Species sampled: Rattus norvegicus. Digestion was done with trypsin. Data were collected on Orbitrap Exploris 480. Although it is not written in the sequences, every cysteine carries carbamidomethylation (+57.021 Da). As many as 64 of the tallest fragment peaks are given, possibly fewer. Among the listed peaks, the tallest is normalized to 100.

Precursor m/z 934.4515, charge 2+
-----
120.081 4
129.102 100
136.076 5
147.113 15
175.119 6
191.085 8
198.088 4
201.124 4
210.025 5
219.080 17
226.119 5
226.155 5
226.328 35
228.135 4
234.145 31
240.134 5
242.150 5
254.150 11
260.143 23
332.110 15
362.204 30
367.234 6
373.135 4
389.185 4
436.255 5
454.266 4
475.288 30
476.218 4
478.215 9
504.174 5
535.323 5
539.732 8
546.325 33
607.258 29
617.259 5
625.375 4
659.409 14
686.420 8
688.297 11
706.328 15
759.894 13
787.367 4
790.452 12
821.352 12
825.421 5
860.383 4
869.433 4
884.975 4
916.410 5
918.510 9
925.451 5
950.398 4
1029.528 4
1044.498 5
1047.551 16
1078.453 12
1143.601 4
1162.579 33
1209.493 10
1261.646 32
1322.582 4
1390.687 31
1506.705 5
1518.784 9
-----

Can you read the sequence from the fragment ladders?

Neutral precursor mass: 1866.888 Da, from m/z 934.4515 at charge 2+.

From a start of water plus a proton (19.018), the y ions read from the C-terminal end:
y1 147.113: +128.095 = K
y2 234.145: +87.032 = S
y3 362.204: +128.059 = Q
y4 475.288: +113.084 = L/I
y5 546.325: +71.037 = A
y6 659.409: +113.084 = L/I
y7 790.452: +131.043 = M
y8 918.510: +128.058 = Q
y9 1047.551: +129.041 = E
y10 1162.579: +115.028 = D
y11 1261.646: +99.067 = V
y12 1390.687: +129.041 = E
y13 1518.784: +128.097 = K
The last y ion falls 349.11 short of MH+, which corresponds to a gap of unknown composition

Start at 1.007 (a proton) and follow the b series from the N-terminus:
b2 219.080: +218.073 = possibly A + M(+15.99), or M + S
b4 478.215: +259.135 = possibly K + M
b5 607.258: +129.043 = E
b6 706.328: +99.070 = V
b7 821.352: +115.024 = D
b8 950.398: +129.046 = E
b9 1078.453: +128.055 = Q
b10 1209.493: +131.040 = M
b11 1322.582: +113.089 = L/I
b13 1506.705: +184.123 = possibly A + L/I
Last b ion to whole peptide (MH+, less water): 343.18 = a gap of unknown composition

Joining the ladders at b 219.080 and y 1518.784: 131.04 = M

Result: [218.073 Da]MKEVDEQMLALQSK, incomplete where a mass is shown. Mass does not tell L from I, so L stands for either.

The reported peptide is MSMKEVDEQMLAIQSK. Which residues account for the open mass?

218.073 Da is MS, whose residues add up to 218.073.
The peptide's calculated mass is 1866.889 Da.

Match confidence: confident
Ions assigned: 129.102 is y1-H2O, 546.325 is y5, 1162.579 is y10, 1261.646 is y11, 1390.687 is y12, 234.145 is y2, 362.204 is y3, 475.288 is y4, 607.258 is b5, 260.143 is MK internal, 219.080 is b2, 1047.551 is y9, 332.110 is b3-H2O, 706.328 is b6, 147.113 is y1, 659.409 is y6, 759.894 is y13 2+, 1078.453 is b9, 790.452 is y7, 821.352 is b7, 1209.493 is b10, 478.215 is b4, 918.510 is y8, 1518.784 is y13, 539.732 is b9 2+, 191.085 is a2, 925.451 is prec-H2O 2+, 1506.705 is b13, 242.150 is IQ internal, 504.174 is DEQM internal, 825.421 is y14 2+, 1322.582 is b11, 476.218 is SMKE internal, 950.398 is b8, 389.185 is MKE internal, 373.135 is DEQ internal